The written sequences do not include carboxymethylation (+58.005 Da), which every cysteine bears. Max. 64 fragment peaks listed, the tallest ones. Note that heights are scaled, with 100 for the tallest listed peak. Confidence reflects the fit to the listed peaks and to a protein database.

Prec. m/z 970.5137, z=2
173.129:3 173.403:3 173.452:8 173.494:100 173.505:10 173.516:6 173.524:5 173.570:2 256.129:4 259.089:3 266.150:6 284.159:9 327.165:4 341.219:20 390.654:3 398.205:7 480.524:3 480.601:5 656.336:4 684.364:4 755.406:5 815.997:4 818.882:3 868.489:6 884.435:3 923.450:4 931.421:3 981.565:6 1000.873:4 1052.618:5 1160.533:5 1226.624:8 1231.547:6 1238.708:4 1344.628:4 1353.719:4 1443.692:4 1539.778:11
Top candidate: VTTVGEDWAILVWEPPK [99%]
Elemental formula: C92H138N20O26
Monoisotopic mass: 1939.0091 Da
Precursor error: +1.9 ppm
Matched intensity: 26%
Backbone bonds with an ion: 9 of 16
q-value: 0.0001
Precursor neutral mass: 1939.013 Da
Labelled peaks: a2+ (173.129) | b3-H2O+ (284.159) | y3+ (341.219) | y5+ (656.336) | y6+ (755.406) | y7+ (868.489) | y8+ (981.565) | y9+ (1052.618) | y10+ (1238.708) | y11+ (1353.719) | y13+ (1539.778)

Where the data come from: Organism of origin: Sus scrofa. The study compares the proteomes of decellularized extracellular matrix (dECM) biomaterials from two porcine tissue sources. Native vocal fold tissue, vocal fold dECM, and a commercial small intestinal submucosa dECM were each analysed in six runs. The sample: material: vocal fold; treatment: native (not decellularized). Protein digestion was performed with trypsin. The spectra were recorded on Orbitrap Fusion.